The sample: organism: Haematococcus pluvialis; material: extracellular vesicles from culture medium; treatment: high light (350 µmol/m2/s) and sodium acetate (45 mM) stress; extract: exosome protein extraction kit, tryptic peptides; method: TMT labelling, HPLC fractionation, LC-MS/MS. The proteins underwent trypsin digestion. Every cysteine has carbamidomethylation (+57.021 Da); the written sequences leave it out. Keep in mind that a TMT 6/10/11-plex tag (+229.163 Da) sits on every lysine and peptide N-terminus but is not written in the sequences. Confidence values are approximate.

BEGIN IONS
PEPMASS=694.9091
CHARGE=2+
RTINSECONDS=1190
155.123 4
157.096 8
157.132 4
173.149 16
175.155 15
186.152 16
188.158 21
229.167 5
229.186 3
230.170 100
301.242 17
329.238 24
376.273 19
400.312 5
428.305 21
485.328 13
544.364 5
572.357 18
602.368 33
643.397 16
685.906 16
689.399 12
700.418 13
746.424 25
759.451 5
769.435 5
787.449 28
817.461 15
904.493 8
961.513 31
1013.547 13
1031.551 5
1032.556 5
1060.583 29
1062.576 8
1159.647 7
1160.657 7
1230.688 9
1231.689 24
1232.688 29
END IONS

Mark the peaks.
157.096 internal-VG | 230.170 whole tag | 301.242 a1 | 329.238 b1 | 376.273 y1 | 400.312 a2 | 428.305 b2 | 485.328 b3 | 544.364 a4 | 572.357 b4 | 602.368 y3 | 643.397 b5 | 685.906 p-18^2 | 689.399 y4 | 700.418 b6 | 746.424 y5 | 759.451 a7 | 769.435 b7-18 | 787.449 b7 | 817.461 y6 | 904.493 y7 | 961.513 y8 | 1013.547 b9 | 1060.583 y9

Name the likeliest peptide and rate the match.
1) VVGSAGSPEK [very high, 99%]

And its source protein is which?
NADPH dependent alkenal/alkenone reductase (HaLaN_08392, A0A699YTU6, Haematococcus lacustris), residues 184 to 193.

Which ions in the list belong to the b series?
b1, b2, b3, b4, b5, b6, b7 and b9.

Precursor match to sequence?
Since the calculated m/z is 694.9111, the error works out to -2.9 ppm.

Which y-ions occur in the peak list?
y1, y3, y4, y5, y6, y7, y8 and y9.